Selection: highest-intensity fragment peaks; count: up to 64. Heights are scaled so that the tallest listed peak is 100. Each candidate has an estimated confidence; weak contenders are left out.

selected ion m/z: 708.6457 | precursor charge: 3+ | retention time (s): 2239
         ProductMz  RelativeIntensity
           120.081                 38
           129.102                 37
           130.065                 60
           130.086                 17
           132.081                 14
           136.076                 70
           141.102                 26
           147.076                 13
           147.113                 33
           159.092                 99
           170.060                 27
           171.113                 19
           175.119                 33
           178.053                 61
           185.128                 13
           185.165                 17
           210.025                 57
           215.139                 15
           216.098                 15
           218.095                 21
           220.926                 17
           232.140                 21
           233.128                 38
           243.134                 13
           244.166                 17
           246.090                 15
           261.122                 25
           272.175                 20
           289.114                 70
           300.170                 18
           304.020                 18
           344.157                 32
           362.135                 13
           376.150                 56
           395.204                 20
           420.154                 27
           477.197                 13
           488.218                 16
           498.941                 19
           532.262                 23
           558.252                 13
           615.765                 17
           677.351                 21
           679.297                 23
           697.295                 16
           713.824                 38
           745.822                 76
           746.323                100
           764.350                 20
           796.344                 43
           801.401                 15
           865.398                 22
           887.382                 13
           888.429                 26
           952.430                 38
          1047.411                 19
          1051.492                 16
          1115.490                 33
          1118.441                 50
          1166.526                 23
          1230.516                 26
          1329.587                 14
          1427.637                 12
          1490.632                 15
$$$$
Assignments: {"y12 2+ M+1": 746.32, "y12 2+": 745.82, "Y immonium": 136.08, "b3": 289.11, "internal-PYD": 376.15, "y13 2+": 796.34, "y12-CH4SO 2+": 713.82, "y8": 952.43, "y9": 1115.49, "y1": 175.12, "b4": 420.15, "y10": 1230.52, "y8-CH4SO": 888.43, "a3": 261.12, "y10-CH4SO": 1166.53, "y5": 679.30, "y4": 532.26, "y7": 865.40, "y2": 232.14, "y13-CH4SO 2+": 764.35, "y3": 395.20, "y10 2+": 615.77, "y9-CH4SO": 1051.49, "y11 2+": 697.30, "y7-CH4SO": 801.40, "y12": 1490.63, "y11-CH4SO": 1329.59, "internal-TPYD": 477.20, "a2": 147.08, "y9 2+": 558.25}
Putative peptide: SSNMLTPYDYSSVM[+15.9949]HYGR
Estimated confidence: 0.99
Close rivals: none close
Error: +3.0 ppm
Matched intensity: 51%
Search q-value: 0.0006
From protein: Astacin-like metalloendopeptidase (ASTL, Q6HA08)
Termini: one end was not made by the enzyme
Residues whose order the peaks leave open: S1-N3, S12-V13

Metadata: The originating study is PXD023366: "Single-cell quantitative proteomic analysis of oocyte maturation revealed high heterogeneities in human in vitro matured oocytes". The material is from Homo sapiens. Experimental condition: material: oocyte (single cell); time: germinal vesicle stage; treatment: none (immature). The peptides come from proteins digested with trypsin. MS2 spectra: HCD, acquired on Q Exactive HF.